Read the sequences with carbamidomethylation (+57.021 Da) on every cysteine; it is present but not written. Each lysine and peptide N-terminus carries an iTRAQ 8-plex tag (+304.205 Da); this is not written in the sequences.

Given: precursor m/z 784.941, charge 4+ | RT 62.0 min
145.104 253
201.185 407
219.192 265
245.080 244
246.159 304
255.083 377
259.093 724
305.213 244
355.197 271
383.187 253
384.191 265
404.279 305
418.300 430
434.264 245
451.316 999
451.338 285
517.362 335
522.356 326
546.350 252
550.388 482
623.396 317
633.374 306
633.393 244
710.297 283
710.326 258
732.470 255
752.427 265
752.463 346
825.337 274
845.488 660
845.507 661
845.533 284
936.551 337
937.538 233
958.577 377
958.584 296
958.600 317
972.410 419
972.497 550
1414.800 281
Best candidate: VLDVNLLDEVIQISSEEAIETAK - 0.90
Elemental formula: C124[13C]14H234N32[15N]2O47; Monoisotopic mass: 3135.7376 Da; Matched intensity: 29%; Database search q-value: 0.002; Protein match: Cysteine synthase (Ahy_A09g044323, A0A445BK32); Residues: 237-259; Observed mass: 3135.735 Da; Order not fixed by the main ion series: D3-N5, L7-V10, I11-E17, A18-E20
Fragment ions: 305.213 tag ion; 404.279 b1; 451.316 y1; 517.362 b2; 522.356 y2; 623.396 y3; 845.507 b5; 936.551 y6; 958.584 b6; 1414.800 b10

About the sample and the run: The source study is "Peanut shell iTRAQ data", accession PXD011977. The biological material was derived from Arachis hypogaea. Protein digestion was performed with trypsin. Acquisition instrument: TripleTOF 5600.